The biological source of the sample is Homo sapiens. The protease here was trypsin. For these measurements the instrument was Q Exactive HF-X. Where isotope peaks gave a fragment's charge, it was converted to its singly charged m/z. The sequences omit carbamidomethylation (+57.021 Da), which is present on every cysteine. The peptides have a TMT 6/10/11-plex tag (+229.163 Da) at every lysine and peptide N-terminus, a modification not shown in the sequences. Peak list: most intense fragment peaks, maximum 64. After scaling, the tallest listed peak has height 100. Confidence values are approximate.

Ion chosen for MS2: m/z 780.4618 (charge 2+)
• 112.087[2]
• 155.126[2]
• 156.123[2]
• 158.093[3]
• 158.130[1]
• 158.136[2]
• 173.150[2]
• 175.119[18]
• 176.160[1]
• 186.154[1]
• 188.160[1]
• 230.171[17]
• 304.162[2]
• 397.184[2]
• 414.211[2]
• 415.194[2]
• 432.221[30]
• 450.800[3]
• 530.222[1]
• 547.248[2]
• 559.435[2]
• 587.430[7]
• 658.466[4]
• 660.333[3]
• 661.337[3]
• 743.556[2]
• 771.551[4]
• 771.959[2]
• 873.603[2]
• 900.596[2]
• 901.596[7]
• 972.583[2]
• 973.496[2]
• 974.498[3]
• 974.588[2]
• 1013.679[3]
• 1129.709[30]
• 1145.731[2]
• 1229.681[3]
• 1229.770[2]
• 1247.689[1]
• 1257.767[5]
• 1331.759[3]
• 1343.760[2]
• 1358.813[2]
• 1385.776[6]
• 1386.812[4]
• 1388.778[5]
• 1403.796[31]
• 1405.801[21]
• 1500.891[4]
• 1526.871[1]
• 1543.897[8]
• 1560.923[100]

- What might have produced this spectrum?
  KALELDQER (99%)

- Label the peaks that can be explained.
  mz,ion
112.087,imm. R-NH3
158.093,y1-NH3
175.119,y1
230.171,whole tag
304.162,y2
414.211,y3-H2O
415.194,y3-NH3
432.221,y3
450.800,b4 2+
530.222,y4-NH3
547.248,y4
559.435,a1
587.430,b1
658.466,b2
660.333,y5
743.556,a3
771.551,b3
900.596,b4
973.496,y8
1013.679,b5

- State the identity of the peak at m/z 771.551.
  m/z 771.551 is b3: the first 3 residues (KAL), charge 1+.

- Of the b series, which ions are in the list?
  b1, b2, b3, b4 and b5.

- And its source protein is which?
  Radixin (RDX, P35241), residues 371 to 379.